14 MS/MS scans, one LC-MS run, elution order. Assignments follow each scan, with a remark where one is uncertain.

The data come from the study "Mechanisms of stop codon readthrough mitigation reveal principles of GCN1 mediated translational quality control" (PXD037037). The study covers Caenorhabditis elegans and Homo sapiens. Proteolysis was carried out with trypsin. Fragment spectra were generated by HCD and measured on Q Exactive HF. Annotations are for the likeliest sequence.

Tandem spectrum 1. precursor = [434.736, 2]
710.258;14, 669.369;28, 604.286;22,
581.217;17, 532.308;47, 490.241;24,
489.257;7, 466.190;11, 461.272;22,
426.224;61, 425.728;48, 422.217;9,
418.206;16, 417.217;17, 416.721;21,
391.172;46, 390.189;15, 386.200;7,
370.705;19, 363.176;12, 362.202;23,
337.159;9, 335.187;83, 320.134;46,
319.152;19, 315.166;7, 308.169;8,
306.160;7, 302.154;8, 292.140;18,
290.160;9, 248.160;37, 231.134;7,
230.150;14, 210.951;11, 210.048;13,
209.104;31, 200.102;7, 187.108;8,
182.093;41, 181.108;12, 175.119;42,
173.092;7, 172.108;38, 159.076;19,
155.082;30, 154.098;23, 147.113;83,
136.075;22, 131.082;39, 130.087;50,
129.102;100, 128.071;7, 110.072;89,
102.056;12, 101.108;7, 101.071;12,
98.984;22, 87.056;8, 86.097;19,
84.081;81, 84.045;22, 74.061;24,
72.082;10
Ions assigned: y_1-H2O+ = 129.102, imm(H) = 110.072, y_1+ = 147.113, y_6++ = 335.187, imm(K-NH3) = 84.081, p-NH3++ = 426.224, y_1-NH3+ = 130.087, p-H2O++ = 425.728, y_5+ = 532.308, b_3-NH3+ = 320.134, b_4-NH3+ = 391.172, b_2-H2O+ = 182.093, a_2+ = 172.108, y_2+ = 248.160, int AH = 209.104, y_6+ = 669.369, b_5-NH3+ = 490.241, imm(T) = 74.061, y_3+ = 362.202, b_6-NH3+ = 604.286, y_4+ = 461.272, imm(Q-NH3) = 84.045, b_3-H2O+ = 319.152, y_7++ = 370.705, b_4-H2O+ = 390.189, y_2-H2O+ = 230.150, int AH-CO = 181.108, a_1+ = 101.071, imm(V) = 72.082, int HAVN = 422.217, b_3+ = 337.159, b_6-H2O++ = 302.154, imm(N) = 87.056, int HAV = 308.169, y_2-NH3+ = 231.134, int VNT = 315.166, b_2+ = 200.102, b_5-H2O+ = 489.257, imm(K) = 101.108, int AVNT = 386.200
Interpretation: QAHAVNTK, 0.99

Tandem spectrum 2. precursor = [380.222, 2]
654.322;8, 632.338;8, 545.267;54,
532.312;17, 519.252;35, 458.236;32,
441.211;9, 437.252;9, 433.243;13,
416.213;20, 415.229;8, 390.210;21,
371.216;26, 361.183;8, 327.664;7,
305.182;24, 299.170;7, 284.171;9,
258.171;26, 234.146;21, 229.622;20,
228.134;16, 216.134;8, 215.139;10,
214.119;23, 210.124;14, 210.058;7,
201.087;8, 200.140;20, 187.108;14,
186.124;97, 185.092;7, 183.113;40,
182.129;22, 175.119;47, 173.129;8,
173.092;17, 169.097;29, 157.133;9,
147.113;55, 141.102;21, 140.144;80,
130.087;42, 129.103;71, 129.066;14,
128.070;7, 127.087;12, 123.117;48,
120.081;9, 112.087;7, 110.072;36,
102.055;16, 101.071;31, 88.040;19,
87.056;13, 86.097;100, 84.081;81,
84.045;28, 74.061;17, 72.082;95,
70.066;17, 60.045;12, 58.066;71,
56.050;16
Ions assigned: imm(V) = 72.082, imm(K-NH3) = 84.081, y_1-H2O+ = 129.103, y_1+ = 147.113, y_1-NH3+ = 130.087, a_1+ = 101.071, imm(Q-NH3) = 84.045, p-H2O++ = 371.216, y_3+ = 305.182, y_2+ = 234.146, y_4-NH3+ = 416.213, a_2+ = 200.140, y_5+ = 532.312, b_2+ = 228.134, b_2-H2O+ = 210.124, y_4+ = 433.243, imm(S) = 60.045, b_4-H2O+ = 437.252, y_2-H2O+ = 216.134, y_4-H2O+ = 415.229, int VQA = 299.170
Interpretation: QVVQASK, 0.99

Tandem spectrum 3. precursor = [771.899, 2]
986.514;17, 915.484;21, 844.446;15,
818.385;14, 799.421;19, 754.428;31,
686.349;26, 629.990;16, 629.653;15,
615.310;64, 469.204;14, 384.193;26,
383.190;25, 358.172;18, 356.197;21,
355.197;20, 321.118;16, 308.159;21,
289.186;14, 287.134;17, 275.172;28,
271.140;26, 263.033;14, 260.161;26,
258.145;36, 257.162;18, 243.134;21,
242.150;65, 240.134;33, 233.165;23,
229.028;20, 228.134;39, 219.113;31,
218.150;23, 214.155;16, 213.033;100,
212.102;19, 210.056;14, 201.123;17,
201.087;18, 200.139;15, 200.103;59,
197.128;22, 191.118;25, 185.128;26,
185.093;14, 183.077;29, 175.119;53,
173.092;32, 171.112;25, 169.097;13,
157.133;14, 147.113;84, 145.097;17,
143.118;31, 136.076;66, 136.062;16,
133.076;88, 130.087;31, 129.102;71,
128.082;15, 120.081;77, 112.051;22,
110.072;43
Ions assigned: y_1+ = 147.113, y_1-H2O+ = 129.102, b_2+ = 200.103, y_1-NH3+ = 130.087, b_2-NH3+ = 183.077, b_3+ = 271.140, y_2+ = 218.150, y_10+ = 915.484, b_4+ = 358.172, y_11+ = 986.514, y_2-NH3+ = 201.123, y_9+ = 844.446, y_2-H2O+ = 200.139, y_3+ = 289.186, b_6-NH3+ = 469.204
Interpretation: AQASGAAAAAAVNAEAAK, 0.99

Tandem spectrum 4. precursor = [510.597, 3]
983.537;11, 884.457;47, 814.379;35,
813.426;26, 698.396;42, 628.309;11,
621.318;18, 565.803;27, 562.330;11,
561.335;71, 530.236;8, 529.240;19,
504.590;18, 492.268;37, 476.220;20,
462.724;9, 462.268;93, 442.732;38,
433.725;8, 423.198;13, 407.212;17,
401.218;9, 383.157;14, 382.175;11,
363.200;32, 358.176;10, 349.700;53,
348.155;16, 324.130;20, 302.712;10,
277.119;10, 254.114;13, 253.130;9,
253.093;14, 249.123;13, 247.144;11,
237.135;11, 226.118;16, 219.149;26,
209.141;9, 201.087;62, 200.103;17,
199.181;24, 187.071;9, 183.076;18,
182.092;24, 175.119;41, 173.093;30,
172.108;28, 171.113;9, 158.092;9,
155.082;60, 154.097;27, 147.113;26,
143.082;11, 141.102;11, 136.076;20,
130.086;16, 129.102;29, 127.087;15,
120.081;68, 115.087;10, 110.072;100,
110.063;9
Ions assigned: imm(H) = 110.072, y_4+ = 462.268, y_5+ = 561.335, imm(F) = 120.081, int AE = 201.087, y_6++ = 349.700, y_8+ = 884.457, y_6+ = 698.396, y_1+ = 175.119, y_8++ = 442.732, y_9++ = 492.268, b_8-H2O+ = 814.379, y_3+ = 363.200, int AE-CO = 173.093, a_2+ = 172.108, y_10++ = 565.803, int FV-CO = 219.149, y_7+ = 813.426, b_2-H2O+ = 182.092, int ADH = 324.130, b_9-H2O++ = 476.220, b_5-H2O+ = 529.240, p-H2O+++ = 504.590, b_2-NH3+ = 183.076, y_11-H2O++ = 621.318, b_2+ = 200.103, y_7++ = 407.212, int AEF = 348.155, int DH = 253.093, b_4-NH3+ = 383.157, int EF-CO = 249.123, int VADH = 423.198, b_3-NH3+ = 254.114, y_9+ = 983.537, int FV = 247.144, int HV = 237.135, int AA = 143.082, b_6-H2O+ = 628.309, b_4-H2O+ = 382.175, int AA-CO = 115.087, int EF = 277.119, int VA = 171.113, int HV-CO = 209.141, b_3-H2O+ = 253.130, int AD = 187.071, y_1-NH3+ = 158.092, y_8-H2O++ = 433.725
Interpretation: QAAEFVADHVVTSR, 0.99

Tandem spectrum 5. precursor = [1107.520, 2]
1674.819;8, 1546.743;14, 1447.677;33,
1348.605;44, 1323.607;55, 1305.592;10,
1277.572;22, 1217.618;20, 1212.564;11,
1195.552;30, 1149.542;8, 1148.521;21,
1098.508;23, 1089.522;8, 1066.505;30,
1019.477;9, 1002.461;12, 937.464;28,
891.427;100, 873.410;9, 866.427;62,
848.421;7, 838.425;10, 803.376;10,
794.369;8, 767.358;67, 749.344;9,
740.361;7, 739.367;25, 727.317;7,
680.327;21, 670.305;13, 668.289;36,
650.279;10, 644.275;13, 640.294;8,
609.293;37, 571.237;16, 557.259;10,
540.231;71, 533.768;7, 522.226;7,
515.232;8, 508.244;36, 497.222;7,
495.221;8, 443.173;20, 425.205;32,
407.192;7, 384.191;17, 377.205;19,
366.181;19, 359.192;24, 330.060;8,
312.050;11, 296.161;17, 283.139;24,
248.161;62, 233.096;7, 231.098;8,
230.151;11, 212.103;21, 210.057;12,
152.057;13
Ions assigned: y_8+ = 891.427, b_5+ = 540.231, b_7+ = 767.358, b_8+ = 866.427, y_2+ = 248.161, b_12+ = 1323.607, y_12+ = 1348.605, y_5+ = 609.293, y_4+ = 508.244, b_6+ = 668.289, y_13+ = 1447.677, b_4+ = 425.205, b_11+ = 1195.552, b_10+ = 1066.505, b_9+ = 937.464, a_7+ = 739.367, int PNA = 283.139, y_3-H2O+ = 359.192, p-H2O++ = 1098.508, y_11+ = 1277.572, y_6+ = 680.327, y_10+ = 1148.521, int PN = 212.103, y_3+ = 377.205, int PNAT = 384.191, b_3+ = 296.161, int PTEDQ = 571.237, y_14+ = 1546.743, int PTEDQV = 670.305, int PNATME = 644.275, y_9-NH3+ = 1002.461, y_2-H2O+ = 230.151, b_12-H2O+ = 1305.592, b_6-H2O+ = 650.279, y_9+ = 1019.477, y_8-H2O+ = 873.410, b_7-H2O+ = 749.344, y_7+ = 794.369, int TE = 231.098, int PNATM = 515.232, a_6+ = 640.294, b_5-H2O+ = 522.226, int TM = 233.096, b_4-H2O+ = 407.192, b_8-H2O+ = 848.421
Interpretation: PPTEDQVVAEEQPNATMETK, 0.99

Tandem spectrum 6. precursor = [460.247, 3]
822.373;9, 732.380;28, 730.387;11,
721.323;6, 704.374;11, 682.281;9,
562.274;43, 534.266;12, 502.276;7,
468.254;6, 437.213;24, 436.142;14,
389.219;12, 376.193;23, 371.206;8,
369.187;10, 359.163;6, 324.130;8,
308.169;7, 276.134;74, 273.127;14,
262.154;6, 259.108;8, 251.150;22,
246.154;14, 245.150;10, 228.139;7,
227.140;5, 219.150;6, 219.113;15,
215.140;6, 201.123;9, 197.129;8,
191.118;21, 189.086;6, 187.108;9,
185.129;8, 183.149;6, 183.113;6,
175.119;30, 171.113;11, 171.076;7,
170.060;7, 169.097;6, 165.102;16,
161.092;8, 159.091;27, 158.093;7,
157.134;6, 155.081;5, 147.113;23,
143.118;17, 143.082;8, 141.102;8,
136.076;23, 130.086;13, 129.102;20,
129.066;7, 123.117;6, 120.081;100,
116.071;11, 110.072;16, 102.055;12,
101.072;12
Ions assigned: y_4+ = 562.274, y_1+ = 175.119, y_6+ = 732.380, imm(W) = 159.091, b_4+ = 437.213, y_3+ = 376.193, b_2+ = 251.150, imm(H) = 110.072, b_4++ = 219.113, y_4-NH3++ = 273.127, imm(E) = 102.055, b_5+ = 534.266, b_7+ = 704.374, int HGE = 324.130, y_1-NH3+ = 158.093, b_9++ = 502.276, b_3+ = 308.169, y_3-NH3+ = 359.163, y_2+ = 262.154
Interpretation: LHGEPIGLWNSR, 0.99

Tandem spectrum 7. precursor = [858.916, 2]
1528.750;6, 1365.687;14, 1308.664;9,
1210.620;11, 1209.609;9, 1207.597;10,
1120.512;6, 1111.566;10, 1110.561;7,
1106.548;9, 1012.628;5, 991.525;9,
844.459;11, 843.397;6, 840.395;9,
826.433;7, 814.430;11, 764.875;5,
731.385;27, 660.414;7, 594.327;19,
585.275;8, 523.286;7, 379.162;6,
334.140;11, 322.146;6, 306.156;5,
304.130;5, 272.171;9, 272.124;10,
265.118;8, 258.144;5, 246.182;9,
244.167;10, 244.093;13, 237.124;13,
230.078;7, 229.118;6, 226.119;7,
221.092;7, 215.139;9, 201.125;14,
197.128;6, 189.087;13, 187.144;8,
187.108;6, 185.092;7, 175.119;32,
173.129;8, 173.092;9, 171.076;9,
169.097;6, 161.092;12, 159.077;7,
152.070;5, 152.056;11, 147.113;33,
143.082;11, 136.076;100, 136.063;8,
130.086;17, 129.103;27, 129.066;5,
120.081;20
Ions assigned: imm(Y) = 136.076, y_1+ = 147.113, y_6+ = 731.385, y_1-H2O+ = 129.103, imm(F) = 120.081, y_5+ = 594.327, y_1-NH3+ = 130.086, y_12+ = 1365.687, int TY-CO = 237.124, b_2+ = 189.087, a_2+ = 161.092, y_7+ = 844.459, b_3-H2O+ = 334.140, y_10+ = 1207.597, y_9+ = 1106.548, y_8+ = 991.525, b_2-H2O+ = 171.076, y_11+ = 1308.664, y_2+ = 246.182, int TY = 265.118, int GT = 159.077, int YG = 221.092, y_4+ = 523.286, y_13+ = 1528.750, y_13++ = 764.875
Interpretation: STYGTTDFIHANYVK, 0.99

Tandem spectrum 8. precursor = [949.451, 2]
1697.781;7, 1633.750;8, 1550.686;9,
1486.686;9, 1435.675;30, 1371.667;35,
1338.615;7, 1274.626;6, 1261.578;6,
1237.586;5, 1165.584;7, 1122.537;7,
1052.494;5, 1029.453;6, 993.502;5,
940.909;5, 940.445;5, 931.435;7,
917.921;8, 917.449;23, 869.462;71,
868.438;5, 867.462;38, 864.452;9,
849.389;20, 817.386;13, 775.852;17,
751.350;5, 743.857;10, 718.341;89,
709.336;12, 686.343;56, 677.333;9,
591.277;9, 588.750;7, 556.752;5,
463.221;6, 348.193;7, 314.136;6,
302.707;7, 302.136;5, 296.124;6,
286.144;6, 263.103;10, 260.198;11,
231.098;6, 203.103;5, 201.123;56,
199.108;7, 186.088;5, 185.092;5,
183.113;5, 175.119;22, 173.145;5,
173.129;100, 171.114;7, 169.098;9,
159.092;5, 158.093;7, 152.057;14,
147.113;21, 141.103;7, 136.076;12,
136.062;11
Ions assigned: a_2+ = 173.129, y_12++ = 718.341, y_12-CH4SO++ = 686.343, b_2+ = 201.123, y_12+ = 1435.675, p-CH4SO++ = 917.449, y_1+ = 147.113, y_14++ = 849.389, y_13++ = 775.852, y_14-CH4SO++ = 817.386, y_12-H2O++ = 709.336, y_2+ = 260.198, y_13-CH4SO++ = 743.857, int FD = 263.103, y_13+ = 1550.686, y_7+ = 864.452, int PT = 199.108, int PT-CO = 171.114, b_3+ = 348.193, y_11+ = 1338.615, y_14+ = 1697.781, y_9+ = 1122.537, y_11-CH4SO+ = 1274.626, int TE = 231.098, int DPT = 314.136, b_4+ = 463.221, b_11+ = 1261.578, int DPT-H2O = 296.124, b_2-H2O+ = 183.113, y_8+ = 993.502, y_10+ = 1237.586, p-H2O++ = 940.445, int TE-CO = 203.103
Interpretation: SIFDPTDEEARTEM[Oxidation]LK, 0.99

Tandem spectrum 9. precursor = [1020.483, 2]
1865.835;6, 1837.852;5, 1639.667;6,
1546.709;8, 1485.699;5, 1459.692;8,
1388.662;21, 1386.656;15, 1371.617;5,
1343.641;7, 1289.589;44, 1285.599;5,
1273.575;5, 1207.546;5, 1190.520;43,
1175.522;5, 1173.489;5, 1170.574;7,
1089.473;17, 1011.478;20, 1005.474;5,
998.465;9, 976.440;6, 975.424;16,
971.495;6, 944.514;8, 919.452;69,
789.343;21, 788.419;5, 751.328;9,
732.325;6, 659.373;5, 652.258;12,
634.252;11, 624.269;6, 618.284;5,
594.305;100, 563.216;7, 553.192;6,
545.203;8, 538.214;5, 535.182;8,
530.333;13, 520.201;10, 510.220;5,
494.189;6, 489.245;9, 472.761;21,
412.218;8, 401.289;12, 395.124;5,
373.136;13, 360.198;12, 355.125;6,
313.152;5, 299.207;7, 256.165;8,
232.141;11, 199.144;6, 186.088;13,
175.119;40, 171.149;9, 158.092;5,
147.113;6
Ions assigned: y_10++ = 594.305, y_16++ = 919.452, y_1+ = 175.119, p-H2O++ = 1011.478, y_12-NH3+ = 1386.656, y_4+ = 530.333, b_4-H2O+ = 373.136, y_3+ = 401.289, b_5-H2O+ = 520.201, y_7+ = 944.514, y_10-NH3+ = 1170.574, b_17+ = 1865.835, b_15+ = 1639.667, y_5+ = 659.373, y_11-NH3+ = 1285.599, a_5+ = 510.220, y_13-NH3+ = 1485.699, y_1-NH3+ = 158.092, y_6+ = 788.419, b_5+ = 538.214, a_17+ = 1837.852
Interpretation: SDSTFVTDAGDREEELLR, 0.99

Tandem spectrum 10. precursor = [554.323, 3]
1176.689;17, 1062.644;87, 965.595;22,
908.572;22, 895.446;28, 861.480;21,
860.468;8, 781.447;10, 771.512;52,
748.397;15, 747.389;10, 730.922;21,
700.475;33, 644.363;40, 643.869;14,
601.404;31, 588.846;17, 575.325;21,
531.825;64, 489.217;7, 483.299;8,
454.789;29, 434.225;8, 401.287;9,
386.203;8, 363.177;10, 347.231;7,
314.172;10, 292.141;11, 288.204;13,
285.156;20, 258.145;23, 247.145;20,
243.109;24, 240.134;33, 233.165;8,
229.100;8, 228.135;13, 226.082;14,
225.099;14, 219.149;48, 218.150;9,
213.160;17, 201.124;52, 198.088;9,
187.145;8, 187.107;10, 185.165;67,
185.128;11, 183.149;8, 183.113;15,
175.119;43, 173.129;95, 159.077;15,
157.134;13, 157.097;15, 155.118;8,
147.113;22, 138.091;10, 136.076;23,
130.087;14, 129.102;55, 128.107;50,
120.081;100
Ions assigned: a_2+ = 173.129, y_10+ = 1062.644, y_10++ = 531.825, int GV-CO = 129.102, y_7+ = 771.512, b_2+ = 201.124, y_1+ = 175.119, y_12-NH3++ = 644.363, b_3-H2O+ = 240.134, y_6+ = 700.475, y_5+ = 601.404, y_8++ = 454.789, int QN = 243.109, b_3+ = 258.145, y_9+ = 965.595, y_8+ = 908.572, y_14++ = 730.922, int GVQ = 285.156, y_11+ = 1176.689, y_11++ = 588.846, b_2-H2O+ = 183.113, int TG = 159.077, int GV = 157.097, y_12-H2O++ = 643.869, y_2+ = 288.204, int VQ = 228.135, int PGH = 292.141, y_15++ = 781.447, int PGHA = 363.177, int VS = 187.107, y_3+ = 401.287, y_9++ = 483.299, int TGVQ = 386.203
Interpretation: VTGVQNPGHAVSILLR, 0.99

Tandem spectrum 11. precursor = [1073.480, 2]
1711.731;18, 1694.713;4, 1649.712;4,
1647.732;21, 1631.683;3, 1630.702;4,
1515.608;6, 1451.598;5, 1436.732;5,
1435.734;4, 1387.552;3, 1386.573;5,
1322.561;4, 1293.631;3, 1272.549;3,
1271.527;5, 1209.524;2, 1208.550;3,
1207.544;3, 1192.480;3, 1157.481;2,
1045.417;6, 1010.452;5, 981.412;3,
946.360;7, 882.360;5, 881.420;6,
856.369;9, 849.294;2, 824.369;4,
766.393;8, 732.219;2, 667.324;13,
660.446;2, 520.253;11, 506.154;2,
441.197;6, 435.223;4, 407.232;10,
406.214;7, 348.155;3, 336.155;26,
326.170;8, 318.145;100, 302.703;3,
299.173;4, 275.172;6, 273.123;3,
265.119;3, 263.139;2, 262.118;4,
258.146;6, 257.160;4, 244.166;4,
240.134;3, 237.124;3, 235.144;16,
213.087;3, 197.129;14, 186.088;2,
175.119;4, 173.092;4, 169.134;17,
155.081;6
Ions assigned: b_3-H2O+ = 318.145, b_3+ = 336.155, y_14-CH4SO+ = 1647.732, y_14+ = 1711.731, int VP-CO = 169.134, int YV-CO = 235.144, int VP = 197.129, y_5+ = 667.324, y_4+ = 520.253, a_4+ = 407.232, y_14++ = 856.369, int PVE = 326.170, y_6+ = 766.393, y_3+ = 406.214, y_2-NH3+ = 258.146, y_7+ = 881.420, y_2+ = 275.172, int PVED = 441.197, b_2-H2O+ = 155.081, y_12+ = 1515.608, y_8+ = 1010.452, y_11+ = 1386.573, y_11-CH4SO+ = 1322.561, b_4+ = 435.223, y_2-H2O+ = 257.160, y_14-NH3+ = 1694.713, int FN = 262.118, b_2+ = 173.092, y_14-CH4SO++ = 824.369, int TY = 265.119, y_10-CH4SO+ 13C = 1208.550, y_10-CH4SO+ = 1207.544, int TY-CO = 237.124, int YV = 263.139, int EDNM[Oxidation] = 506.154
Interpretation: ATYVPVEDNM[Oxidation]EDVFNMQK, 0.99

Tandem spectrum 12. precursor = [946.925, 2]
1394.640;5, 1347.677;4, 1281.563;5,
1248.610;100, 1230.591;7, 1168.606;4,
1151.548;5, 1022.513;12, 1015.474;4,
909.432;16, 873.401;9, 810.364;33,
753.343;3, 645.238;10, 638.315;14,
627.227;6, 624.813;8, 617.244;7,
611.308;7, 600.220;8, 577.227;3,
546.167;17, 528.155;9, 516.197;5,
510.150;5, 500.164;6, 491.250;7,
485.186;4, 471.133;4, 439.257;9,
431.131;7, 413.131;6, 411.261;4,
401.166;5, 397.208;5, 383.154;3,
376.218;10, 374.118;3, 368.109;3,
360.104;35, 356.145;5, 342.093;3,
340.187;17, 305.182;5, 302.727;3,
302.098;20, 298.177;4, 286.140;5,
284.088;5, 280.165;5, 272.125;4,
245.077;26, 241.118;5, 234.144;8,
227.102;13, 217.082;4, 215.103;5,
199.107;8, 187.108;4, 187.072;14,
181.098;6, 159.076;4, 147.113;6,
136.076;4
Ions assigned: y_12+ = 1248.610, int DED = 360.104, y_8+ = 810.364, int ED = 245.077, b_3+ = 302.098, b_5+ = 546.167, int PEL = 340.187, y_9+ = 909.432, b_2+ = 187.072, y_6+ = 638.315, int PE = 227.102, y_10+ = 1022.513, y_4+ = 376.218, b_6+ = 645.238, b_5-H2O+ = 528.155, int VPEL = 439.257, y_2+ = 234.144, y_12++ = 624.813, int PE-CO = 199.107, int PELVGD = 611.308, y_12-H2O+ = 1230.591, y_5+ = 491.250, a_6+ = 617.244, y_1+ = 147.113, b_6-H2O+ = 627.227, b_4-H2O+ = 413.131, int DV = 215.103, y_3+ = 305.182, b_3-H2O+ = 284.088, y_11+ = 1151.548, int DV-CO = 187.108, int VGD = 272.125, y_13+ = 1347.677, a_2+ = 159.076, int ED-CO = 217.082, y_7+ = 753.343, int EDE = 374.118, int DED-H2O = 342.093
Interpretation: GEDEDVPELVGDFDAASK, 0.99

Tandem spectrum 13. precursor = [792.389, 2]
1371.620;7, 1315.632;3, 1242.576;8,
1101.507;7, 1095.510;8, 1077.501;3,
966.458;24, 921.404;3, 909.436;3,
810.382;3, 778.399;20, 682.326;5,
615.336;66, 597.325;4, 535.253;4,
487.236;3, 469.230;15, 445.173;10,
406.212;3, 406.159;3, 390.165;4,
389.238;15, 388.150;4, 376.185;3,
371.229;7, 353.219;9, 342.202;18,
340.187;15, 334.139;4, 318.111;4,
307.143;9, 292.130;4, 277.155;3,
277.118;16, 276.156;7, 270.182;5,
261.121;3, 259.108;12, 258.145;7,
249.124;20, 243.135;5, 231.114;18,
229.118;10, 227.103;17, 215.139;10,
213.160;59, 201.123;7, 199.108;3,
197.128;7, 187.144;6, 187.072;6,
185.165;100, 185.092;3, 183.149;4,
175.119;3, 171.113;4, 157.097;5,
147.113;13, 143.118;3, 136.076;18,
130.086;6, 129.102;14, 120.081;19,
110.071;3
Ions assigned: a_2+ = 185.165, y_5+ = 615.336, b_2+ = 213.160, y_8+ = 966.458, y_6+ = 778.399, int EF-CO = 249.124, imm(F) = 120.081, imm(Y) = 136.076, b_3+ = 342.202, int PE = 227.103, int EF = 277.118, y_3+ = 389.238, int PEL = 340.187, int PELE = 469.230, y_1-H2O+ = 129.102, y_1+ = 147.113, int EF-H2O = 259.108, int EL-CO = 215.139, int VE = 229.118, y_10+ = 1242.576, y_9+ = 1095.510, y_2+ = 276.156, y_3-H2O+ = 371.229, y_11+ = 1371.620, int VE-CO = 201.123, y_2-H2O+ = 258.145, y_1-NH3+ = 130.086, int EG = 187.072, int EL = 243.135, int FEG = 334.139, int EFE-H2O = 388.150, int EGM = 318.111, y_5-H2O+ = 597.325, int YPE = 390.165, int VEF = 376.185, y_7+ = 909.436, int EFE = 406.159, y_9-H2O+ = 1077.501, int PE-CO = 199.108, int YP = 261.121
Interpretation: LVEFEGMYPELEK, 0.99
Another precursor seems to contribute: GVITLYQQFEVC[Carbamidomethyl]K, charge 2, m/z 792.91; its peaks: b_2+ = 157.097, b_3+ = 270.182, y_2+ = 307.143, y_3+ = 406.212, y_4+ = 535.253, y_5+ = 682.326, y_6+ = 810.382, y_8+ = 1101.507, y_10+ = 1315.632

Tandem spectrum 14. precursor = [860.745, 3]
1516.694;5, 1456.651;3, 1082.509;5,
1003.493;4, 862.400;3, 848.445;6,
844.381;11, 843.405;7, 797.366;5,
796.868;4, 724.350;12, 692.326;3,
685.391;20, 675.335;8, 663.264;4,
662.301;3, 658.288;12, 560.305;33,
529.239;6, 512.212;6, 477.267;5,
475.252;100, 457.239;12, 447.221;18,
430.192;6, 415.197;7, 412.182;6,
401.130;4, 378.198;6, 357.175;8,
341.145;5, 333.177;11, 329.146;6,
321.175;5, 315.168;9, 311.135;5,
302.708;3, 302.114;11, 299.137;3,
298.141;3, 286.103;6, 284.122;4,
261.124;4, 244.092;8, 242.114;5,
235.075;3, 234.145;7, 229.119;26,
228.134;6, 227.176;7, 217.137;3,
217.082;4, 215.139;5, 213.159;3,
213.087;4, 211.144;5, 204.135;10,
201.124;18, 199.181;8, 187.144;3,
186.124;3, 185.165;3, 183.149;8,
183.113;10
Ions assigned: y_5+ = 475.252, b_2+ = 229.119, y_7+ = 685.391, a_2+ = 201.124, y_5-H2O+ = 457.239, y_2+ = 234.145, y_8+ = 848.445, int PGSS = 329.146, y_4+ = 378.198, y_14++ 13C = 797.366, y_10+ = 1082.509, y_3+ = 321.175, int PGS = 242.114, b_6+ = 663.264, y_14++ = 796.868, y_12-H2O++ = 662.301, b_3-H2O+ = 298.141
Interpretation: LDSSEMLLVHNMQSM[Oxidation]YPIPGSSK, 0.80; else LDSSEMLLVHNM[Oxidation]QSMYPIPGSSK, 0.05
Too few site-determining ions to place the modification firmly.